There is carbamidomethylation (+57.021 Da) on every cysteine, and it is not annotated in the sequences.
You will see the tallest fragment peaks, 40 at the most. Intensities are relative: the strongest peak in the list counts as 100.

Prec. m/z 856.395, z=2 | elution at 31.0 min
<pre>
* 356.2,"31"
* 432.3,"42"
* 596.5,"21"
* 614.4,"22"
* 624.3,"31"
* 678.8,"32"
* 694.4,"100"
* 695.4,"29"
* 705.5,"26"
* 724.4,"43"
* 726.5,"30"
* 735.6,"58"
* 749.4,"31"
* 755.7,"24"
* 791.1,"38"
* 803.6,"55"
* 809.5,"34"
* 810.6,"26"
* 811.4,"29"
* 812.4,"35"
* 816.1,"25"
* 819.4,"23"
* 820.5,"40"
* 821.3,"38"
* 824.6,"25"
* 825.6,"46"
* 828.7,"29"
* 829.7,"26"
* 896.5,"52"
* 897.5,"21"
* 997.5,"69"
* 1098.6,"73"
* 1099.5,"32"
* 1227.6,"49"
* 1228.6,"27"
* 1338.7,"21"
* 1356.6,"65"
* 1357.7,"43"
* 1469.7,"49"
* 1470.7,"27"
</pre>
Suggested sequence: NQIEETTSDFDREK (almost certain)
Modified residues: none
Molecular formula: C70H110N20O30
Explained intensity: 58%
Bonds covered: 9 of 13
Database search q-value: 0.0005
Neutral mass: 1710.775 Da
Ions assigned: y3 (432.3), y5 (694.4), y6 (809.5), y7 (896.5), y8 (997.5), y9 (1098.6), y10 (1227.6), y11 (1356.6), y11^2 (678.8), y12 (1469.7), y12^2 (735.6), b3 (356.2), y11-H2O (1338.7), b5 or y10^2 (614.4), y5 iso1 (695.4), y7 iso1 (897.5), y9 iso1 (1099.5), y10 iso1 (1228.6), y11 iso1 (1357.7), y12 iso1 (1470.7)

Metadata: The sample: organism: Mus musculus gut microbiota; material: stool; treatment: 15N-labelled diet; mixture: labelled sample plus unlabelled day 0 reference. enzyme=trypsin. Instrument: LTQ Orbitrap Elite (fragmentation by CID). Expect fragment mass errors of up to 0.5 m/z.